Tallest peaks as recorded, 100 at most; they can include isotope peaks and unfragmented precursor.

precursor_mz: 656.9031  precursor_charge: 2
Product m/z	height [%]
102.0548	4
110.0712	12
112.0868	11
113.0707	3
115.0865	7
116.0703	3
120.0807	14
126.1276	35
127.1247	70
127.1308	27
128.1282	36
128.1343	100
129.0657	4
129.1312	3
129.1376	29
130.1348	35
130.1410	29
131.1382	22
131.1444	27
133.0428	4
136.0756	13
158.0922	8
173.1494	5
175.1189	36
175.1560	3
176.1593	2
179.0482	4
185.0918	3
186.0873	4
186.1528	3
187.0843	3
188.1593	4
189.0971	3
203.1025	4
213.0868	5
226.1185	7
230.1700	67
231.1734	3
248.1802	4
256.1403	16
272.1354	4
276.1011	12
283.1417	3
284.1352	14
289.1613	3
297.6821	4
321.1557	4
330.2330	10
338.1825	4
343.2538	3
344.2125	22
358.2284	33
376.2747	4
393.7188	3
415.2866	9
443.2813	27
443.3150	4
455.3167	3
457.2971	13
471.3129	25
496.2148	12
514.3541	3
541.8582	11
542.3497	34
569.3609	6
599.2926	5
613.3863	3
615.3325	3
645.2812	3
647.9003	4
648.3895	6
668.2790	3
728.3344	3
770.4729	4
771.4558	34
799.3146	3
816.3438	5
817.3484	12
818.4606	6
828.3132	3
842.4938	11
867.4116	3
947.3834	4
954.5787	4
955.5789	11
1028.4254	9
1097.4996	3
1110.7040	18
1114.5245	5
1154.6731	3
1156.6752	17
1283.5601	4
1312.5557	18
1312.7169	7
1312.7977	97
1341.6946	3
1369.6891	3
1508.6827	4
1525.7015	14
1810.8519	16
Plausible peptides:
  (+229.16)-QLAPNK(+229.16)PS: high
Mods: a TMT 6/10/11-plex tag on the N-terminus and a TMT 6/10/11-plex tag on K6; Monoisotopic mass: 1311.7916 Da; Precursor error: +0.0 ppm; Explained intensity: 61%; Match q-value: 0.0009; Taxon: Homo sapiens; Stretches of unproven order: P4-K6, P7-S8
Identified fragments: 128.1343 is reporter, 1312.7977 is prec, 127.1247 is reporter, 230.1700 is intact tag, 128.1282 is reporter, 126.1276 is reporter, 130.1348 is reporter, 771.4558 is y5, 542.3497 is b3, 358.2284 is b1, 130.1410 is reporter, 129.1376 is reporter, 127.1308 is reporter, 131.1444 is reporter, 471.3129 is b2, 131.1382 is reporter, 1110.7040 is b6, 842.4938 is y6, 955.5789 is y7, 330.2330 is a1, 569.3609 is int(PNK(+229.16)), 648.3895 is prec-NH3++, 443.3150 is a2, 203.1025 is y2, 647.9003 is prec-H2O++, 283.1417 is int(APN), 514.3541 is a3, 185.0918 is y2-H2O, 231.1734 is intact tag 13C, 129.1312 is reporter

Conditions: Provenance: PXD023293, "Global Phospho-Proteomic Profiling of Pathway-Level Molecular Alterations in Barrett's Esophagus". The sample was taken from Homo sapiens. Recorded for this sample: material: esophageal biopsy; multiplexed: Barrett's esophagus, paired adjacent normal and non-Barrett's control biopsies. The proteins had been digested by trypsin. Recorded on Q Exactive HF-X. Fragment m/z values are singly charged equivalents where a charge could be assigned, and as recorded otherwise.